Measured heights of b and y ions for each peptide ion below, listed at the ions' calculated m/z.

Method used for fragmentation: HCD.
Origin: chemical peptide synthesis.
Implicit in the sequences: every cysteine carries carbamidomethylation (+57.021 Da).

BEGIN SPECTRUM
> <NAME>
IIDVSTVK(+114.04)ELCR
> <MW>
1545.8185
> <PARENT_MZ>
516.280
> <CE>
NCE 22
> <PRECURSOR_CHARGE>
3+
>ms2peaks
175.119,2 y1
227.175,17 b2
335.150,4 y2
342.202,4 b3
410.211,6 y5^2+
441.271,1 b4
448.234,3 y3
459.745,2 y6^2+
510.269,5 y7^2+
553.785,15 y8^2+
577.276,8 y4
603.319,6 y9^2+
660.832,100 y10^2+
717.375,25 y11^2+
819.414,8 y5
918.483,2 y6
1019.530,1 y7
1106.562,2 y8
END SPECTRUM

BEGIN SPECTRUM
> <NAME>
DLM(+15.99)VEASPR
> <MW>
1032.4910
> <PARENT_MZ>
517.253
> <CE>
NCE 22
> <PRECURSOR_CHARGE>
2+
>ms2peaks
229.118,19 b2
272.172,13 y2
359.204,23 y3
376.154,59 b3
403.197,100 y7^2+
430.241,36 y4
459.739,10 y8^2+
475.222,19 b4
559.283,75 y5
604.265,12 b5
658.352,83 y6
675.302,7 b6
762.334,3 b7
805.387,32 y7
END SPECTRUM

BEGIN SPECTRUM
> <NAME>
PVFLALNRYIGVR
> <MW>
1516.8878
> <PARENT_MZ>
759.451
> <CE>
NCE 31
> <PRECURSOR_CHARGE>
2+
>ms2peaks
175.119,100 y1
197.128,58 b2
331.209,17 y3
344.197,55 b3
444.293,11 y4
456.277,5 b8^2+
457.281,26 b4
528.318,26 b5
531.314,7 y9^2+
537.808,5 b9^2+
587.856,8 y10^2+
607.356,19 y5
622.861,7 b11^2+
641.402,10 b6
661.391,23 y11^2+
672.395,5 b12^2+
710.925,6 y12^2+
911.546,9 b8
1074.609,10 b9
1187.693,17 b10
1244.715,10 b11
1343.783,44 b12
END SPECTRUM

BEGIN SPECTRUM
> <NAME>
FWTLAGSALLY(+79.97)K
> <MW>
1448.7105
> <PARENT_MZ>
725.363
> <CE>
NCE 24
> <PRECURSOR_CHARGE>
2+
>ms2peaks
147.113,8 y1
334.155,61 b2
390.142,14 y2
435.203,30 b3
503.227,14 y3
508.265,2 y9^2+
548.287,6 b4
558.789,3 y10^2+
616.311,9 y4
619.324,17 b5
651.828,14 y11^2+
687.348,10 y5
774.380,13 y6
831.401,89 y7
902.438,73 y8
1015.522,42 y9
1116.570,100 y10
1302.649,3 y11
END SPECTRUM

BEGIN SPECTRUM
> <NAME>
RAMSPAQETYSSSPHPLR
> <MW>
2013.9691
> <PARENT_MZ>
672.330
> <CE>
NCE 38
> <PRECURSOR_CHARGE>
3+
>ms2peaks
175.119,73 y1
261.661,12 y4^2+
272.139,13 b5^2+
307.658,19 b6^2+
385.256,70 y3
446.218,61 b4
486.732,9 b9^2+
614.308,92 b6
619.367,58 y5
706.399,29 y6
742.366,58 b7
793.432,54 y7
871.409,42 b8
880.464,100 y8
972.457,20 b9
1043.527,45 y9
1144.575,37 y10
1273.617,13 y11
END SPECTRUM

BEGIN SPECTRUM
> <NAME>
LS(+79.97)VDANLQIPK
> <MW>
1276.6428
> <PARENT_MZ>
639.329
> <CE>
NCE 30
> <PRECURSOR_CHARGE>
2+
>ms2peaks
147.113,13 y1
244.166,100 y2
281.090,12 b2
357.250,17 y3
485.308,13 y4
598.392,11 y5
712.435,20 y6
783.472,31 y7
898.499,54 y8
997.568,18 y9
1164.566,6 y10
END SPECTRUM

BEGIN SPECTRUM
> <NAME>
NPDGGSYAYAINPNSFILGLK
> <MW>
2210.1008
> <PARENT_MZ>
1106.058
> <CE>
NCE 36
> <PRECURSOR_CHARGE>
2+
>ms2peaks
147.113,33 y1
212.103,79 b2
260.197,17 y2
317.218,56 y3
327.130,48 b3
384.151,12 b4
430.302,81 y4
441.173,13 b5
528.205,20 b6
543.386,38 y5
690.455,21 y6
691.268,8 b7
762.305,16 b8
777.487,26 y7
925.369,9 b9
988.583,100 y9
996.406,6 b10
1102.625,38 y10
1215.710,18 y11
1286.747,16 y12
1449.810,12 y13
1520.847,8 y14
END SPECTRUM

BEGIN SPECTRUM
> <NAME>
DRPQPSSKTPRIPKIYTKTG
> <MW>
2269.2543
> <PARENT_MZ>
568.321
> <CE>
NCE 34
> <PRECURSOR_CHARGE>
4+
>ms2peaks
177.087,56 y2
249.127,8 b4^2+
272.135,25 b2
305.182,16 y3
369.188,13 b3
406.230,11 y4
417.558,11 b11^3+
497.247,100 b4
499.257,24 b9^2+
530.302,19 b14^3+
530.651,13 y14^3+
567.997,19 b15^3+
569.293,27 y5
622.351,8 b16^3+
625.834,10 b11^2+
637.385,30 y11^2+
656.034,8 b17^3+
681.331,25 b6
682.377,30 y6
687.909,19 y12^2+
698.732,27 b18^3+
768.363,29 b7
794.950,36 b14^2+
795.472,52 y14^2+
838.988,8 y15^2+
851.492,8 b15^2+
887.515,8 y16^2+
896.458,8 b8
933.023,8 b16^2+
END SPECTRUM

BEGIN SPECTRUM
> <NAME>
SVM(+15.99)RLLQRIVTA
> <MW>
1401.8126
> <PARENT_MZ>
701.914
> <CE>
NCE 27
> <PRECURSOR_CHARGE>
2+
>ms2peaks
187.108,6 b2
191.103,25 y2
290.171,5 y3
334.143,2 b3
422.739,8 b7^2+
500.790,100 b8^2+
557.332,23 b9^2+
559.356,9 y5
606.866,4 b10^2+
657.390,9 b11^2+
687.415,9 y6
800.499,9 y7
844.471,5 b7
913.583,9 y8
1000.572,9 b8
1113.656,18 b9
1212.724,18 b10
END SPECTRUM

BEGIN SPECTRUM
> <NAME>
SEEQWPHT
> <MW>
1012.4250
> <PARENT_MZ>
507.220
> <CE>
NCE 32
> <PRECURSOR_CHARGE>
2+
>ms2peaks
217.082,94 b2
346.124,16 b3
354.177,4 y3
540.257,100 y4
668.315,9 y5
797.358,42 y6
926.400,5 y7
END SPECTRUM

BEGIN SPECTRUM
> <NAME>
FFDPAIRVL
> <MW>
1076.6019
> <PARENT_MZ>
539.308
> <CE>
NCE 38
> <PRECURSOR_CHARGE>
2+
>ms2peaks
132.102,2 y1
295.144,6 b2
334.726,8 y6^2+
387.271,4 y3
410.171,3 b3
500.355,7 y4
571.393,13 y5
668.445,100 y6
783.472,11 y7
930.541,3 y8
END SPECTRUM